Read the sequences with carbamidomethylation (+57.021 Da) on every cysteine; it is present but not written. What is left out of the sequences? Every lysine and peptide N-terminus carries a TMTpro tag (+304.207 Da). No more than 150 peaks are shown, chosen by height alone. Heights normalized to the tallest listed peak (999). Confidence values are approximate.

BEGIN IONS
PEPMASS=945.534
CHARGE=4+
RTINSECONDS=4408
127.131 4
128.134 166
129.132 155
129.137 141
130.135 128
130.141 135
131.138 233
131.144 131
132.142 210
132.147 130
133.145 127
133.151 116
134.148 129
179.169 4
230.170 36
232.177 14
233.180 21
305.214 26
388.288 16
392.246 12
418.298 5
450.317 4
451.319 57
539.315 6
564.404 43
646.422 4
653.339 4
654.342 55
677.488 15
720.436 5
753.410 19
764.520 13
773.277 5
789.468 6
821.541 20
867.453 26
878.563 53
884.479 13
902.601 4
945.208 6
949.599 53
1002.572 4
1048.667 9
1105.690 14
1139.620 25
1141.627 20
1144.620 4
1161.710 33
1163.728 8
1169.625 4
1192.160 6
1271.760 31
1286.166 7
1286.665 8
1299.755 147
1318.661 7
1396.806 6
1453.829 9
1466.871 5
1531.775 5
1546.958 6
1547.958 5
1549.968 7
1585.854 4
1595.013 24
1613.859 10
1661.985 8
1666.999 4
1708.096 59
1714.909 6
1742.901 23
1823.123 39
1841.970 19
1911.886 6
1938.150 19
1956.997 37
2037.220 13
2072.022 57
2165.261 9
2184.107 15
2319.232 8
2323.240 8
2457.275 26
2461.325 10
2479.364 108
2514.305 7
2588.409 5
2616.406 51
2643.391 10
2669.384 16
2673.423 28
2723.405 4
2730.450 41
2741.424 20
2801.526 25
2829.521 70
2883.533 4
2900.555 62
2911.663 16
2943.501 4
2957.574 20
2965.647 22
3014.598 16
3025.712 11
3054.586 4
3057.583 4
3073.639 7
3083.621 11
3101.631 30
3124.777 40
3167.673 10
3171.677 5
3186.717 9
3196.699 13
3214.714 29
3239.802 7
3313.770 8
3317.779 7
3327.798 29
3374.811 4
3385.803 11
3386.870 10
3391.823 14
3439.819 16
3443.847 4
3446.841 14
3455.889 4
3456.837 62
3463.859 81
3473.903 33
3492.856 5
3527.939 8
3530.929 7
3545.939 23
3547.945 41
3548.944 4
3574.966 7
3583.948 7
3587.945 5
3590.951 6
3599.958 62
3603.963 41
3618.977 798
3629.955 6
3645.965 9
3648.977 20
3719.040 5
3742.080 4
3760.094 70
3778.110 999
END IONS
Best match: SFDVNKPGCEVDDLKGGVAGGSILK
Confidence in the match: high, 99%
Molecular formula: C142[13C]28H280N34[15N]8O50S
Backbone bonds with an ion: 23 of 24
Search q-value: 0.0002
Neutral mass: 3778.107 Da
Order taken from the database: K15-G16
Peaks accounted for: 127.131: reporter ion, 128.134: reporter ion, 129.132: reporter ion, 129.137: reporter ion, 130.135: reporter ion, 130.141: reporter ion, 131.138: reporter ion, 131.144: reporter ion, 132.142: reporter ion, 132.147: reporter ion, 133.145: reporter ion, 133.151: reporter ion, 134.148: reporter ion, 305.214: cleaved tag, 392.246: b(1), 451.319: y(1), 539.315: b(2), 564.404: y(2), 646.422: int. VNK, 654.342: b(3), 677.488: y(3), 753.410: b(4), 764.520: y(4), 821.541: y(5), 867.453: b(5), 878.563: y(6), 949.599: y(7), 1048.667: y(8), 1105.690: y(9), 1192.160: y(18)^2+, 1271.760: a(6), 1299.755: b(6), 1396.806: b(7), 1453.829: b(8), 1585.854: a(9), 1595.013: y(11), 1613.859: b(9), 1708.096: y(12), 1714.909: a(10), 1742.901: b(10), 1823.123: y(13), 1841.970: b(11), 1938.150: y(14), 1956.997: b(12), 2037.220: y(15), 2072.022: b(13), 2883.533: b(19)-H2O

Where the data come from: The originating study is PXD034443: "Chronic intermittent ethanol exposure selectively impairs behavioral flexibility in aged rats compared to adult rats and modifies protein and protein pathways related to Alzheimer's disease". Sample source (organism): Rattus norvegicus. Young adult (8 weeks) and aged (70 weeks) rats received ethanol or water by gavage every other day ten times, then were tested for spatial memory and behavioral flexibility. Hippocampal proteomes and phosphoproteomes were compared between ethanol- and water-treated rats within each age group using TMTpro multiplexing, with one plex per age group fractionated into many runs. Recorded for this sample: material: hippocampus; time: aged (70 weeks old at start); tmt mix: ethanol gavage and water gavage rats; fraction: 8. Proteolytic enzyme: trypsin. MS/MS acquired on Q Exactive HF.